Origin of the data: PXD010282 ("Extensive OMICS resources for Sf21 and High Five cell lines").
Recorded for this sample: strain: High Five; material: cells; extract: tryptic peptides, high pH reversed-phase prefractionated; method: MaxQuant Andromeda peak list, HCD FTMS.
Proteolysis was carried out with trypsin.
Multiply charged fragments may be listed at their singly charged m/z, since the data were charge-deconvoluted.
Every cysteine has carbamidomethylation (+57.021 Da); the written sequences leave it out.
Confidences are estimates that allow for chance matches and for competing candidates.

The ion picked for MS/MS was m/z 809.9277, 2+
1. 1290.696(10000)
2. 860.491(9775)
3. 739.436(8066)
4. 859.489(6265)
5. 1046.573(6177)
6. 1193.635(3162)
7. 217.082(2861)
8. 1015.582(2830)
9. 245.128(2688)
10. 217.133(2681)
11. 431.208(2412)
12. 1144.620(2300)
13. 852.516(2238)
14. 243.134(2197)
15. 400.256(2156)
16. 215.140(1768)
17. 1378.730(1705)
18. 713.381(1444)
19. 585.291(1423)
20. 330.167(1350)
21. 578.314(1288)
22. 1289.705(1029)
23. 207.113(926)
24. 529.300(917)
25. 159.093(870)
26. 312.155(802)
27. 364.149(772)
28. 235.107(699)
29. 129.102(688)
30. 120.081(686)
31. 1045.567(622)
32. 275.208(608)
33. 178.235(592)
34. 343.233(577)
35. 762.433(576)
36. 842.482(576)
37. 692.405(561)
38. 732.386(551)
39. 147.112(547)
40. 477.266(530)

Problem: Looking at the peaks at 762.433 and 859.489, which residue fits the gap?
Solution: That is a gap of 97.056, so it matches proline (P) (residue mass 97.053).

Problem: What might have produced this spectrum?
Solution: TDLPFWPALTSDKK
Confidence in the match: 99%

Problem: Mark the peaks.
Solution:
y8 859.489
b2 217.082
internal PFW 431.208
internal PALTSD 585.291
b3 330.167
y5 578.314
y11 1289.705
immonium W 159.093
b3-H2O 312.155
y1-H2O 129.102
immonium F 120.081
y9 1045.567
y2 275.208
y7 762.433
y1 147.112
y4 477.266

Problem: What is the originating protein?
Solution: Uncharacterized protein CG16817-like (LOC113492686, A0A7E5VCR1, Trichoplusia ni), residues 87 to 100.

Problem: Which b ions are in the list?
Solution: b2 and b3.

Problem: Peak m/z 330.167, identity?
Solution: The signal at m/z 330.167 is annotated b3: the first 3 residues (TDL), charge 1+.